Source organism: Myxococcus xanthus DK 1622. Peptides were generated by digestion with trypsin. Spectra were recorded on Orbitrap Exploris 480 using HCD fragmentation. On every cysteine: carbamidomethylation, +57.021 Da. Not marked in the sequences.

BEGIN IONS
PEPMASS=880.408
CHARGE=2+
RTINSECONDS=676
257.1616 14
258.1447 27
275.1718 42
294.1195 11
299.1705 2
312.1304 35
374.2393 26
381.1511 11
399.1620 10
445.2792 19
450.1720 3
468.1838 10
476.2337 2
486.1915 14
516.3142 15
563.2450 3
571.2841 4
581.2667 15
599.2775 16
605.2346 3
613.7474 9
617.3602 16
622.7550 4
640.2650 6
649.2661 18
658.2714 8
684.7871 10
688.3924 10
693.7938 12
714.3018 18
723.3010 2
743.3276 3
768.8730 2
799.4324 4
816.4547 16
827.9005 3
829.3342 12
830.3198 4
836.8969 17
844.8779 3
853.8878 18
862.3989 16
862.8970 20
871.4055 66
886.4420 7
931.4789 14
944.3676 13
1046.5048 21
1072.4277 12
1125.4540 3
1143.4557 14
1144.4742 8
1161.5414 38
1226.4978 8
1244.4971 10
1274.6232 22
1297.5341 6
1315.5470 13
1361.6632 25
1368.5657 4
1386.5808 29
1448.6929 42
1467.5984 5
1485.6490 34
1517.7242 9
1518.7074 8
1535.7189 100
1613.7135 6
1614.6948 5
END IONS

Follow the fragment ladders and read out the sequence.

With m/z 880.408 and charge 2+, the precursor has a neutral mass of 1758.801 Da.

Take water plus a proton (19.018) as the start and read the y series from the C-terminus:
y2 275.1718: +256.1540 = a gap (could be K + Q, in either order)
y3 374.2393: +99.0675 = V
y4 445.2792: +71.0399 = A
y5 516.3142: +71.0350 = A
y6 617.3602: +101.0460 = T
y7 688.3924: +71.0322 = A
y8 816.4547: +128.0623 = Q
y9 931.4789: +115.0242 = D
y10 1046.5048: +115.0259 = D
y11 1161.5414: +115.0366 = D
y12 1274.6232: +113.0818 = L/I
y13 1361.6632: +87.0400 = S
y14 1448.6929: +87.0297 = S
y15 1535.7189: +87.0260 = S
Delta (MH+ - last y): 224.09 = a gap (could be H + S, in either order)

The b series goes from the N-terminus, and its starting value is a proton (1.007):
b(n) 312.1304: +311.1231 = a stretch that the mass alone does not identify
b(n) 399.1620: +87.0316 = S
b(n) 486.1915: +87.0295 = S
b(n) 599.2775: +113.0860 = L/I
b(n) 714.3018: +115.0243 = D
b(n) 829.3342: +115.0324 = D
b(n) 944.3676: +115.0334 = D
b(n) 1072.4277: +128.0601 = Q
b(n) 1143.4557: +71.0280 = A
b(n) 1244.4971: +101.0414 = T
b(n) 1315.5470: +71.0499 = A
b(n) 1386.5808: +71.0338 = A
b(n) 1485.6490: +99.0682 = V
b(n) 1613.7135: +128.0645 = Q
MH+ minus water minus the last b ion: 128.08 = K

Putting the steps together: <gap 224.09>SSSLDDDQATAAVQK. This is not a full sequence. Each L may be isoleucine.

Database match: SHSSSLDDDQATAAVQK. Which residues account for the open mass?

SH weighs 224.091, for the gap of 224.09.
Its calculated mass is 1758.802 Da, and the precursor gives 1758.801.

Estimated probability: 0.99
Ions assigned: 275.1718: y2 | 374.2393: y3 | 445.2792: y4 | 516.3142: y5 | 617.3602: y6 | 688.3924: y7 | 816.4547: y8 | 931.4789: y9 | 1046.5048: y10 | 1161.5414: y11 | 581.2667: y11²⁺ | 1274.6232: y12 | 1361.6632: y13 | 1448.6929: y14 | 1535.7189: y15 | 836.8969: y16²⁺ | 312.1304: b3 | 399.1620: b4 | 486.1915: b5 | 599.2775: b6 | 714.3018: b7 | 829.3342: b8 | 944.3676: b9 | 1072.4277: b10 | 1143.4557: b11 | 1244.4971: b12 | 622.7550: b12²⁺ | 1315.5470: b13 | 658.2714: b13²⁺ | 1386.5808: b14 | 693.7938: b14²⁺ | 1485.6490: b15 | 743.3276: b15²⁺ | 1613.7135: b16 | 257.1616: y2-H2O | 258.1447: y2-NH3 | 799.4324: y8-NH3 | 1517.7242: y15-H2O | 1518.7074: y15-NH3 | 827.9005: y16-H2O²⁺ | 294.1195: b3-H2O | 381.1511: b4-H2O | 468.1838: b5-H2O | 1125.4540: b11-H2O | 1226.4978: b12-H2O | 613.7474: b12-H2O²⁺ | 1297.5341: b13-H2O | 649.2661: b13-H2O²⁺ | 1368.5657: b14-H2O | 684.7871: b14-H2O²⁺ | 571.2841: a6 | 871.4055: prec-H2O²⁺ | 299.1705: int(AVQ)